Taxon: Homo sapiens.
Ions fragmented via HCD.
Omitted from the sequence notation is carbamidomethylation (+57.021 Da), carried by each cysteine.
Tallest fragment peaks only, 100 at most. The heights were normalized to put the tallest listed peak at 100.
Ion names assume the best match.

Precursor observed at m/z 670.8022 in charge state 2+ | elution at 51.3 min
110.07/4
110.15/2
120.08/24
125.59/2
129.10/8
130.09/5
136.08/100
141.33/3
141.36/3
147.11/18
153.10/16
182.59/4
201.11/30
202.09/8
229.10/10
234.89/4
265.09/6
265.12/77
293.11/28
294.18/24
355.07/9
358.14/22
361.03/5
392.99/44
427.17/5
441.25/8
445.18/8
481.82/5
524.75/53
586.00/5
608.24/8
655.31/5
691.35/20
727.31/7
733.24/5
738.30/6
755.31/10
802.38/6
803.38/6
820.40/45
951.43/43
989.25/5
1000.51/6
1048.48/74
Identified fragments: {"imm. Y": 136.08, "a(2)": 265.12, "y(8)": 1048.48, "y(8)++": 524.75, "y(6)": 820.40, "y(7)": 951.43, "internal-PM-CO": 201.11, "b(2)": 293.11, "y(2)": 294.18, "imm. F": 120.08, "internal-EPM": 358.14, "y(5)": 691.35, "y(1)": 147.11, "internal-PM": 229.10, "internal-PMESYF": 755.31, "y(3)": 441.25, "y(1)-H2O": 129.10, "internal-PMESY": 608.24, "y(6)-H2O": 802.38, "y(1)-NH3": 130.09}
Peptide matches:
* YEPMESYFFK (confidence 0.99)
Mods: none; Matched intensity: 78%; Protein match: Pleckstrin homology domain-containing family S member 1 (PLEKHS1, Q5SXH7); Residues: 248-257; Precursor neutral mass: 1339.590 Da